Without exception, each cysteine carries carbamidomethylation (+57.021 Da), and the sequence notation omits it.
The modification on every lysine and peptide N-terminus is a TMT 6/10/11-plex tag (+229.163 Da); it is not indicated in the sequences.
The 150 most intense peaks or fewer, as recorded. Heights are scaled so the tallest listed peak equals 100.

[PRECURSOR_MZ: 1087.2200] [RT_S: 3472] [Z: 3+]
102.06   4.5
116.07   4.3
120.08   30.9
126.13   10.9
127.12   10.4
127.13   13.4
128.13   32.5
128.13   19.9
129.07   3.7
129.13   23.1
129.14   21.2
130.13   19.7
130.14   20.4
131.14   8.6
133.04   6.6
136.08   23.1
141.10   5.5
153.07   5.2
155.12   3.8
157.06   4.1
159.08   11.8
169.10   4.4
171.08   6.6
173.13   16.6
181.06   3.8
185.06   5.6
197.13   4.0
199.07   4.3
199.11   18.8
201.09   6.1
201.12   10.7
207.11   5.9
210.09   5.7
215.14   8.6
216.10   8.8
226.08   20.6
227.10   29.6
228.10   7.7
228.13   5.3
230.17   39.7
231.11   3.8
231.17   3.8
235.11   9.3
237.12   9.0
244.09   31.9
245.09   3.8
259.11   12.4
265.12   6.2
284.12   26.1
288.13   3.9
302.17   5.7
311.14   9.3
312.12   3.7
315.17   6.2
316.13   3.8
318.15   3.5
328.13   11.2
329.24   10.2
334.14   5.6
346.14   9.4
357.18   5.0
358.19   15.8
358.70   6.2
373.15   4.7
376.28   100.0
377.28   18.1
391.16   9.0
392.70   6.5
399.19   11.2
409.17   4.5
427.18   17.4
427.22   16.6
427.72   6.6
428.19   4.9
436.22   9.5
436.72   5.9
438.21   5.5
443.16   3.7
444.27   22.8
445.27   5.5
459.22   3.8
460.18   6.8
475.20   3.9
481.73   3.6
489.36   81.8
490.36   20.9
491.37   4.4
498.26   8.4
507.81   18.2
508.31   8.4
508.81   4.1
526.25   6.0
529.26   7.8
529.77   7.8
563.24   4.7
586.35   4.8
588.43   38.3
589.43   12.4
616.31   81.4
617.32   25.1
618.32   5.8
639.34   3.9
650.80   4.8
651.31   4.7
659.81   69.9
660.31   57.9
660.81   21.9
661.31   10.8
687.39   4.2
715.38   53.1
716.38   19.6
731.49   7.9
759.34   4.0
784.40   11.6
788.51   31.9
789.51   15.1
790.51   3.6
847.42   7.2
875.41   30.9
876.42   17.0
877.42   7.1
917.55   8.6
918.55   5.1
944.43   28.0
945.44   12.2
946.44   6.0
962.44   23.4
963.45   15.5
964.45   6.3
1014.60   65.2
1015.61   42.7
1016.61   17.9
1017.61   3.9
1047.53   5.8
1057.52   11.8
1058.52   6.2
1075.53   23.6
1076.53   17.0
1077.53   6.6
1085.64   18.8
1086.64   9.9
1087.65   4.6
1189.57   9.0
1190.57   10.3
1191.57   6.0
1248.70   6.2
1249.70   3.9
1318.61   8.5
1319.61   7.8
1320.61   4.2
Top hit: VDGDVCSLNEFSITGSTYAPEGE(+14.02)VLK 90%
PTMs: methylation on E23
Elemental formula: C137[13C]8H229N31[15N]2O49S
Bond coverage: 17 of 25
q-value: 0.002
Protein: Sarcoplasmic/endoplasmic reticulum calcium ATPase 1 (Atp2a1, Q8R429)
Residues: 372-397
Measured neutral mass: 3258.638 Da
Order not shown by the fragments: G3-D4, F11-T17, Y18-A19
Peak identities: y1 376.28, y2 489.36, b4 616.31, y7 1014.60, b5 715.38, y7 13C 1015.61, cleaved tag 230.17, y3 588.43, reporter ion 128.13, internal-NE 244.09, y5 788.51, F immonium 120.08, b6 875.41, internal-PE 227.10, b7-H2O 944.43, internal-PEG 284.12, b4 13C 617.32, b8 1075.53, b7 962.44, reporter ion 129.13, Y immonium 136.08, b2 444.27, reporter ion 129.14, y2 13C 490.36, internal-NE-H2O 226.08, reporter ion 130.14, reporter ion 128.13, reporter ion 130.13, b5 13C 716.38, internal-PE-CO 199.11, y7(2+) 507.81, y1 13C 377.28, y7 13C2 1016.61, internal-PEGE(+14.02) 427.18, b6 13C 876.42, b8 13C 1076.53, internal-SL-CO 173.13, b7 13C 963.45, y5 13C 789.51, reporter ion 127.13, y3 13C 589.43, b7-H2O 13C 945.44, internal-TG 159.08, b8-H2O 1057.52, reporter ion 126.13, internal-SL 201.12, reporter ion 127.12, b9 13C 1190.57, b1 329.24, internal-FS 235.11, internal-TY-CO 237.12, internal-NEF 391.16, b9 1189.57, internal-NE-CO 216.10, y6 917.55, reporter ion 131.14, internal-IT 215.14, b10 1318.61, y7(2+) 13C 508.31, y4 731.49, b10 13C 1319.61, a6 847.42, b6 13C2 877.42, C(cam) immonium 133.04, b8 13C2 1077.53, b7 13C2 964.45, y9 1248.70, internal-TY 265.12, b8-H2O 13C 1058.52, internal-SLN 315.17, internal-GE(+14.02) 201.09, internal-PEGE(+14.02)V 526.25, b7-H2O 13C2 946.44, internal-FS-CO 207.11, a8 1047.53, b4 13C2 618.32, internal-SIT 302.17, b2 13C 445.27, internal-AP-CO 141.10, internal-LN 228.13, y6 13C 918.55, internal-LNE 357.18, internal-PEGE(+14.02) 13C 428.19, internal-NEF-H2O 373.15, internal-GSTY 409.17, E immonium 102.06, internal-AP 169.10, y2 13C2 491.37, a5 687.39, b10 13C2 1320.61, y7(2+) 13C2 508.81, internal-IT-H2O 197.13, y9 13C 1249.70, internal-PEGE(+14.02)VL 639.34, y7 13C3 1017.61, internal-CSLN 475.20, cleaved tag 13C 231.17, internal-NE 13C 245.09, y5 13C2 790.51

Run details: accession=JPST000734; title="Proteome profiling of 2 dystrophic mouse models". The specimen is from Mus musculus. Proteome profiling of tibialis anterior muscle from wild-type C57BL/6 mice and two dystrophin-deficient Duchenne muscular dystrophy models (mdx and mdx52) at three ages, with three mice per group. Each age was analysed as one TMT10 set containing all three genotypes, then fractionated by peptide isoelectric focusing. Experimental condition: strain: C57BL/6 background; material: tibialis anterior muscle; health: mixed: healthy and Duchenne muscular dystrophy models; multiplexed genotypes: wild type, mdx, mdx52 (3 mice each); fraction: IEF fraction 08. The proteins had been digested by trypsin. Note that the data were acquired on Q Exactive with HCD fragmentation.